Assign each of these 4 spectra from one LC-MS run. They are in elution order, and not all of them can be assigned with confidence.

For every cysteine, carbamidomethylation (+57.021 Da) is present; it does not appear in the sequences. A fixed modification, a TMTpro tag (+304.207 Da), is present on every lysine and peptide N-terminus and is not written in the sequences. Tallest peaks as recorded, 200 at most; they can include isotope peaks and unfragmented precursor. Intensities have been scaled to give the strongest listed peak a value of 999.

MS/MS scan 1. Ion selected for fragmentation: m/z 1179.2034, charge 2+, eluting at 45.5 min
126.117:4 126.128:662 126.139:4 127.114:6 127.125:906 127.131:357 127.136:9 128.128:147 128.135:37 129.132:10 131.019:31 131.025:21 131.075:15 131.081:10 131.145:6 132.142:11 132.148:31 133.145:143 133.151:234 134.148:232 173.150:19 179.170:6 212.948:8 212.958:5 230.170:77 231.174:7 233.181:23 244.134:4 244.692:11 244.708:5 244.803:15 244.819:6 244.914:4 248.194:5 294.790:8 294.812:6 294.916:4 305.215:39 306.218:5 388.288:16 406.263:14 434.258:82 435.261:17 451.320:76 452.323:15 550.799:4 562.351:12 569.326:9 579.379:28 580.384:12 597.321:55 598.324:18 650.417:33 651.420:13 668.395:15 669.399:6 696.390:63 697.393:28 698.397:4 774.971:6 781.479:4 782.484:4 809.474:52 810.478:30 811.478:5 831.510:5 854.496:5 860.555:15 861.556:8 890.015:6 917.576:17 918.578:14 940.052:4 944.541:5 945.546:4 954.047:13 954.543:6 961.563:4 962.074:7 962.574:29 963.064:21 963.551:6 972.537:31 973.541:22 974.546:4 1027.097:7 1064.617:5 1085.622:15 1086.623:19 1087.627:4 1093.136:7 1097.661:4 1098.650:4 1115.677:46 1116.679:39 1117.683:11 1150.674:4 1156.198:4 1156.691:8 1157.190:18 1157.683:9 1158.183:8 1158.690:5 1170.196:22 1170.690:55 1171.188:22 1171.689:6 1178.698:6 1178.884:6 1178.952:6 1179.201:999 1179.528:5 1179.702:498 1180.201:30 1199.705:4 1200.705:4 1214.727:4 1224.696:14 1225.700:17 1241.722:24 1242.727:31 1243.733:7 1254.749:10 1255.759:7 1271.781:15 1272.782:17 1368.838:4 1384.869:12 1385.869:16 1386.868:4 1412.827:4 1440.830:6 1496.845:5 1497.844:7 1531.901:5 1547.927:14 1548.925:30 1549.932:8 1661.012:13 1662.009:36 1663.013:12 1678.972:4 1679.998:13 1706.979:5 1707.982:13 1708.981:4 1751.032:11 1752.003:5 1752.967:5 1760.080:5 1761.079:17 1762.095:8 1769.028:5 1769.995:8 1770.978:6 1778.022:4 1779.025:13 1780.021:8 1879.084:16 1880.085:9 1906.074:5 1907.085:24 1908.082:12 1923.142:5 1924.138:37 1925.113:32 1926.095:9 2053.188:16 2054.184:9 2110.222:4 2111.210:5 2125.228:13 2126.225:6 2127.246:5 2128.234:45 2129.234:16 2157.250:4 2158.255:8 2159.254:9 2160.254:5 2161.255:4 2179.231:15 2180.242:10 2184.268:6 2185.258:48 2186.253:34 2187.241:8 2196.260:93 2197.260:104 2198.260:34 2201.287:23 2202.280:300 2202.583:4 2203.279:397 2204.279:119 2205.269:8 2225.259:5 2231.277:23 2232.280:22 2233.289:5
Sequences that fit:
* EYVLYLRPTGPLAQK isolated at M+1 (prob. 99%)
Chemical formula: C98[13C]14H180N22[15N]4O28
Marked peaks: tag reporter = 126.117, tag reporter = 126.128, tag reporter = 127.125, tag reporter = 127.131, tag reporter = 127.136, tag reporter = 128.128, tag reporter = 128.135, tag reporter = 129.132, tag reporter = 131.145, tag reporter = 132.142, tag reporter = 132.148, tag reporter = 133.145, tag reporter = 133.151, tag reporter = 134.148, cleaved tag = 305.215, cleaved tag iso1 = 306.218, a1 = 406.263, b1 = 434.258, b1 iso1 = 435.261, y1 = 451.320, y1 iso1 = 452.323, y2-NH3 = 562.351, a2 = 569.326, y2 = 579.379, y2 iso1 = 580.384, b2 = 597.321, b2 iso1 = 598.324, y3 = 650.417, y3 iso1 = 651.420, a3 = 668.395, a3 iso1 = 669.399, b3 = 696.390, b3 iso1 = 697.393, b3 iso2 = 698.397, a4 = 781.479, a4 iso1 = 782.484, b4 = 809.474, b4 iso1 = 810.478, b4 iso2 = 811.478, y5 = 860.555, y5 iso1 = 861.556, y6 = 917.576, y6 iso1 = 918.578, b14-H2O^2+ = 944.541, y14^2+ = 962.074, y14^2+ iso1 = 962.574, b5 = 972.537, b5 iso1 = 973.541, b5 iso2 = 974.546, b6 = 1085.622, b6 iso1 = 1086.623, b6 iso2 = 1087.627, y8-H2O = 1097.661, y8-NH3 = 1098.650, y8 = 1115.677, y8 iso1 = 1116.679, y8 iso2 = 1117.683, precursor-NH3^2+ = 1170.196, precursor-NH3^2+ iso1 = 1170.690, precursor-NH3^2+ iso2 = 1171.188, precursor-NH3^2+ iso3 = 1171.689, precursor^2+ = 1178.698, precursor^2+ iso1 = 1179.201, precursor^2+ iso2 = 1179.702, precursor^2+ iso3 = 1180.201, b7-NH3 = 1224.696, b7-NH3 iso1 = 1225.700, b7 = 1241.722, b7 iso1 = 1242.727, b7 iso2 = 1243.733, y9-NH3 = 1254.749, y9-NH3 iso1 = 1255.759, y9 = 1271.781, y9 iso1 = 1272.782, y10 = 1384.869, y10 iso1 = 1385.869, y10 iso2 = 1386.868, b10 = 1496.845, b10 iso1 = 1497.844, y11 = 1547.927, y11 iso1 = 1548.925, y11 iso2 = 1549.932, y12 = 1661.012, y12 iso1 = 1662.009, y12 iso2 = 1663.013, b12 = 1706.979, b12 iso1 = 1707.982, b12 iso2 = 1708.981, y13 = 1760.080, y13 iso1 = 1761.079, y13 iso2 = 1762.095, b13 = 1778.022, b13 iso1 = 1779.025, b13 iso2 = 1780.021, b14 = 1906.074, b14 iso1 = 1907.085, b14 iso2 = 1908.082, y14 = 1923.142, y14 iso1 = 1924.138

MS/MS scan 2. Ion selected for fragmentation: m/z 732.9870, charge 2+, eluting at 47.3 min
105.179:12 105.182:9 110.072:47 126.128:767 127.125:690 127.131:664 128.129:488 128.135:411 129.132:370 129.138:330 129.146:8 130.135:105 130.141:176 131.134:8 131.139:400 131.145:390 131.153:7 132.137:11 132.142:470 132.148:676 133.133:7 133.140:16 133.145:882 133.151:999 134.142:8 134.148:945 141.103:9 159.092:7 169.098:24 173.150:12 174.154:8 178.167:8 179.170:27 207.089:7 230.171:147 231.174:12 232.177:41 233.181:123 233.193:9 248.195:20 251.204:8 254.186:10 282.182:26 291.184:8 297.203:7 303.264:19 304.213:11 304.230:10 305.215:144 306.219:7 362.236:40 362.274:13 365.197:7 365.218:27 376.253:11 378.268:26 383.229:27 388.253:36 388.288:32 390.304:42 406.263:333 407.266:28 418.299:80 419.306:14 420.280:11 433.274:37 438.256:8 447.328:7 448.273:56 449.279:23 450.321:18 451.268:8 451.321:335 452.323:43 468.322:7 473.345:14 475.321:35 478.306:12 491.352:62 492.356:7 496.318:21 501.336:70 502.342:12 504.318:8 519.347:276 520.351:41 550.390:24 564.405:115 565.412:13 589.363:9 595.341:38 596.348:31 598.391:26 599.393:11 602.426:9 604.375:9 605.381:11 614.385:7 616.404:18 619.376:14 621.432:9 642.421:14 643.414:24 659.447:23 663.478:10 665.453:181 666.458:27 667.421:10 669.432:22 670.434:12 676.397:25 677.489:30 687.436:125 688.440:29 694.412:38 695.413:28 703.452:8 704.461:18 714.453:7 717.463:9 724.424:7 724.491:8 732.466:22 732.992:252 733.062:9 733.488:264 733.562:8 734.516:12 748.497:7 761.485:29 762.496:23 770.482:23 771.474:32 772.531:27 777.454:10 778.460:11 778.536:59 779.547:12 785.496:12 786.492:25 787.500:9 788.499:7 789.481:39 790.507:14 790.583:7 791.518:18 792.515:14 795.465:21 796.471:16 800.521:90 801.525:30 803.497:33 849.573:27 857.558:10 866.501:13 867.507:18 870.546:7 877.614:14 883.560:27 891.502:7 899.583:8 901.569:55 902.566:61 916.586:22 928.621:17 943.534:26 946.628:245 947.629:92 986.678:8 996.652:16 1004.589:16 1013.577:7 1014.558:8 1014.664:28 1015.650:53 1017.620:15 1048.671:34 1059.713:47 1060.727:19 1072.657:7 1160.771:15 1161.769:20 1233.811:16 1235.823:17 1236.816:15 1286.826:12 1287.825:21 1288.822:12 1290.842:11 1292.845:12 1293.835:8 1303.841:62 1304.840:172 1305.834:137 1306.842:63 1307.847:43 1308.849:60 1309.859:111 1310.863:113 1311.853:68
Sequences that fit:
* TLPAITLK (prob. 99%)
Chemical formula: C56[13C]14H123N11[15N]4O17
Error: +1.5 ppm
Marked peaks: tag reporter = 126.128, tag reporter = 127.125, tag reporter = 127.131, tag reporter = 128.129, tag reporter = 128.135, tag reporter = 129.132, tag reporter = 129.138, tag reporter = 130.135, tag reporter = 130.141, tag reporter = 131.134, tag reporter = 131.139, tag reporter = 131.145, tag reporter = 132.137, tag reporter = 132.142, tag reporter = 132.148, tag reporter = 133.140, tag reporter = 133.145, tag reporter = 133.151, tag reporter = 134.142, tag reporter = 134.148, PA-CO internal = 141.103, PA internal = 169.098, LPA internal = 282.182, cleaved tag = 305.215, cleaved tag iso1 = 306.219, a1 = 378.268, PAIT internal = 383.229, b1 = 406.263, b1 iso1 = 407.266, y1 = 451.321, y1 iso1 = 452.323, a2 = 491.352, a2 iso1 = 492.356, PAITL internal = 496.318, b2-H2O = 501.336, b2-H2O iso1 = 502.342, b2 = 519.347, b2 iso1 = 520.351, y2 = 564.405, y2 iso1 = 565.412, b3-H2O = 598.391, b3-H2O iso1 = 599.393, b3 = 616.404, y3 = 665.453, y3 iso1 = 666.458, b4-H2O = 669.432, b4-H2O iso1 = 670.434, b4 = 687.436, b4 iso1 = 688.440, precursor^2+ = 732.992, precursor^2+ iso1 = 733.488, a5 = 772.531, y4 = 778.536, b5 = 800.521, b5 iso1 = 801.525, y5 = 849.573, b6-H2O = 883.560, b6 = 901.569, b6 iso1 = 902.566, y6-H2O = 928.621, y6 = 946.628, y6 iso1 = 947.629, b7-H2O = 996.652, y7 = 1059.713

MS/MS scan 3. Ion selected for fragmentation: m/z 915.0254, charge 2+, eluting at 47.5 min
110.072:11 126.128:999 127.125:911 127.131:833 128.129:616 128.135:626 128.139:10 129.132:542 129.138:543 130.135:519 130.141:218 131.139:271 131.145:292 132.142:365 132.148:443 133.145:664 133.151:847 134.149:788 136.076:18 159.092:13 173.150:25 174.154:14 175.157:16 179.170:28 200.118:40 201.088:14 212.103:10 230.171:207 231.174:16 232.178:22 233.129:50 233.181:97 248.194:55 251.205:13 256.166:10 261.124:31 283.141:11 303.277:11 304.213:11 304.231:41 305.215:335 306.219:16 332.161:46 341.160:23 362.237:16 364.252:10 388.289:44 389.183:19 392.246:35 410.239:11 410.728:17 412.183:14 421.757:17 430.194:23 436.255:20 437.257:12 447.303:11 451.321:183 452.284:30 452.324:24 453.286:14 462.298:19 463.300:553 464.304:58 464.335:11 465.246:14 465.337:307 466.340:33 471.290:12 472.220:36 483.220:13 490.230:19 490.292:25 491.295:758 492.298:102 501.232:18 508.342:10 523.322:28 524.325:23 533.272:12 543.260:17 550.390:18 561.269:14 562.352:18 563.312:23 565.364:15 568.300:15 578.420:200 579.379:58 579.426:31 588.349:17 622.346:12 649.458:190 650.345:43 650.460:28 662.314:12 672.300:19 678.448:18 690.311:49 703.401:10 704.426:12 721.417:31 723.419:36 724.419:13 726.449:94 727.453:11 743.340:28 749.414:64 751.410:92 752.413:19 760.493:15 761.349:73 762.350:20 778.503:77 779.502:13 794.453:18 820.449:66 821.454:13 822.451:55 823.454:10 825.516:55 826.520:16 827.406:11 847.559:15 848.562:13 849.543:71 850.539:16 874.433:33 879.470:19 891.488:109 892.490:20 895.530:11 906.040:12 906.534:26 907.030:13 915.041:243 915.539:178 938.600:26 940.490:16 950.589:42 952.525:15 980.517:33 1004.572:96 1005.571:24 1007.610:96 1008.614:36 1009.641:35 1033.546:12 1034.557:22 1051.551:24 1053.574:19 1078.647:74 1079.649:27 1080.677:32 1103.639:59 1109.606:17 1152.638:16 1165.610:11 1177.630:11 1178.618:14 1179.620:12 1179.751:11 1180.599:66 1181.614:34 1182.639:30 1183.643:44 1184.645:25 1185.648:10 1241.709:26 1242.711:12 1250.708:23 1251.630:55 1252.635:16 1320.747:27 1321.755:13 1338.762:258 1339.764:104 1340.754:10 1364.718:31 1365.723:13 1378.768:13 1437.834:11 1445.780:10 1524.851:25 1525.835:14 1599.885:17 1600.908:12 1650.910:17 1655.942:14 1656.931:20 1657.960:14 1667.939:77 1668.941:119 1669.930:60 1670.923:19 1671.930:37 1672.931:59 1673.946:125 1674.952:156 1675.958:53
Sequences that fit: no reliable match

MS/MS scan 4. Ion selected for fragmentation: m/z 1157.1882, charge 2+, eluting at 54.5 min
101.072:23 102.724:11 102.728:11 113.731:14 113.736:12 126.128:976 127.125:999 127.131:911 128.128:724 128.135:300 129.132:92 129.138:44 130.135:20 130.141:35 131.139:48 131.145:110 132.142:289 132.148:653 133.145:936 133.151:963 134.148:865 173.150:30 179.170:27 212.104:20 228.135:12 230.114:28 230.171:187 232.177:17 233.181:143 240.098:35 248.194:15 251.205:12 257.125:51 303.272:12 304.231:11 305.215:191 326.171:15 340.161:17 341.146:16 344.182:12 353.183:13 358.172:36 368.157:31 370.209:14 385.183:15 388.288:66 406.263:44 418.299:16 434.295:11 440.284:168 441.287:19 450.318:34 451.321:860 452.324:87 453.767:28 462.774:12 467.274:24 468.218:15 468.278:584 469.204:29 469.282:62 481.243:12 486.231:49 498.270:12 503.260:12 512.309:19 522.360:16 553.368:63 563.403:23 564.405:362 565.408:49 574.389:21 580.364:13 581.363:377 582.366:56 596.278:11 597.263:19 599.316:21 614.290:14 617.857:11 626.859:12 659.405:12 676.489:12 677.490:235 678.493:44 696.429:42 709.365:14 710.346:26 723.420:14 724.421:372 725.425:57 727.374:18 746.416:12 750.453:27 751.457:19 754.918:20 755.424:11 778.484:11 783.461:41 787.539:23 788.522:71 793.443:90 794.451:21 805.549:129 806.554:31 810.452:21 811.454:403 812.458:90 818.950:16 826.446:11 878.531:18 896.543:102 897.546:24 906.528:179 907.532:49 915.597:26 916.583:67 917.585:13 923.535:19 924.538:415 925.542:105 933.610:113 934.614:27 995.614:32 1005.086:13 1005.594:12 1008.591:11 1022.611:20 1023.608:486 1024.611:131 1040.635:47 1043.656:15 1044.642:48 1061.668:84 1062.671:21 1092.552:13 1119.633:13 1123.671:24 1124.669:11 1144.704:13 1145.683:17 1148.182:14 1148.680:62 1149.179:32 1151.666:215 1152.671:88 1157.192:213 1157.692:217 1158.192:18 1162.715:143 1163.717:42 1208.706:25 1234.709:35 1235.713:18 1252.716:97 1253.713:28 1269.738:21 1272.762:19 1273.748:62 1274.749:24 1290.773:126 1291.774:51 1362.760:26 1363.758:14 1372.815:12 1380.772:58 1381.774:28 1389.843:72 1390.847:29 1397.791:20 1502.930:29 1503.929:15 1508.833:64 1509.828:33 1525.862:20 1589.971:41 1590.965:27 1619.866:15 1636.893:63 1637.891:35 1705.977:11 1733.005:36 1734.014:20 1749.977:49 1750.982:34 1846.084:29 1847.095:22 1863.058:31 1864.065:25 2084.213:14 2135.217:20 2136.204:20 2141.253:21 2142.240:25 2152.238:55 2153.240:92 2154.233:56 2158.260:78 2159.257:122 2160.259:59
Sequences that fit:
* YLE[+14.0157]SLVQTQQQLIK (prob. 90%)
Chemical formula: C93[13C]14H179N21[15N]4O30
Error: +0.8 ppm
Marked peaks: imm. Q = 101.072, tag reporter = 126.128, tag reporter = 127.125, tag reporter = 127.131, tag reporter = 128.128, tag reporter = 128.135, tag reporter = 129.132, tag reporter = 129.138, tag reporter = 130.135, tag reporter = 130.141, tag reporter = 131.139, tag reporter = 131.145, tag reporter = 132.142, tag reporter = 132.148, tag reporter = 133.145, tag reporter = 133.151, tag reporter = 134.148, QT-H2O internal = 212.104, VQ internal = 228.135, QT internal = 230.114, QQ internal = 257.125, cleaved tag = 305.215, LE[+14.0157]S-H2O internal = 326.171, QTQ-H2O internal = 340.161, LE[+14.0157]S internal = 344.182, QTQ internal = 358.172, QQL internal = 370.209, QQQ internal = 385.183, y1-NH3 = 434.295, a1 = 440.284, a1 iso1 = 441.287, y1 = 451.321, y1 iso1 = 452.324, b1 = 468.278, b1 iso1 = 469.282, QTQQ internal = 486.231, QQQL internal = 498.270, a2 = 553.368, y2 = 564.405, y2 iso1 = 565.408, b2 = 581.363, b2 iso1 = 582.366, y3 = 677.490, y3 iso1 = 678.493, a3 = 696.429, b3 = 724.421, b3 iso1 = 725.425, a4 = 783.461, y4-H2O = 787.539, y4-NH3 = 788.522, b4-H2O = 793.443, b4-H2O iso1 = 794.451, y4 = 805.549, y4 iso1 = 806.554, b4 = 811.454, b4 iso1 = 812.458, a5 = 896.543, a5 iso1 = 897.546, b5-H2O = 906.528, b5-H2O iso1 = 907.532, y5-NH3 = 916.583, y5-NH3 iso1 = 917.585, b5 = 924.538, b5 iso1 = 925.542, y5 = 933.610, y5 iso1 = 934.614, a6 = 995.614, b6 = 1023.608, b6 iso1 = 1024.611, y6-NH3 = 1044.642, y6 = 1061.668, y6 iso1 = 1062.671, a7 = 1123.671, a7 iso1 = 1124.669, y7-H2O = 1144.704, y7-NH3 = 1145.683, precursor-H2O^2+ = 1148.182, precursor-NH3^2+ = 1148.680, precursor-NH3^2+ iso1 = 1149.179, b7 = 1151.666, b7 iso1 = 1152.671, precursor^2+ = 1157.192, precursor^2+ iso1 = 1157.692, precursor^2+ iso2 = 1158.192, y7 = 1162.715, y7 iso1 = 1163.717, b8-H2O = 1234.709, b8-H2O iso1 = 1235.713, b8 = 1252.716, b8 iso1 = 1253.713, y8-H2O = 1272.762, y8-NH3 = 1273.748, y8-NH3 iso1 = 1274.749, y8 = 1290.773, y8 iso1 = 1291.774, b9-H2O = 1362.760, b9-H2O iso1 = 1363.758, y9-NH3 = 1372.815, b9 = 1380.772, b9 iso1 = 1381.774, y9 = 1389.843, y9 iso1 = 1390.847, y10 = 1502.930, y10 iso1 = 1503.929, b10 = 1508.833, b10 iso1 = 1509.828, y11 = 1589.971, y11 iso1 = 1590.965, b11-NH3 = 1619.866, b11 = 1636.893, b11 iso1 = 1637.891, y12 = 1733.005, y12 iso1 = 1734.014, b12 = 1749.977, b12 iso1 = 1750.982, b13 = 1863.058, b13 iso1 = 1864.065

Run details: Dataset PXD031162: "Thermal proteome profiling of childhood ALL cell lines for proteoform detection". Taxonomy: Homo sapiens. Thermal proteome profiling of 20 childhood B cell precursor acute lymphoblastic leukemia cell lines was used to detect functional proteoform groups from peptide melting curves and to link proteoform thermal stability to drug sensitivity. Each TMTpro 16-plex set combines eight heating temperatures (41–63 °C) of two cell lines and was deeply fractionated by HiRIEF before LC-MS/MS. Conditions of this sample: material: cells; health: childhood B cell precursor acute lymphoblastic leukemia; extract: soluble protein after heat treatment; fraction: 56. The proteins had been digested by trypsin. The mass spectrometer used was Q Exactive HF, with HCD as the fragmentation method.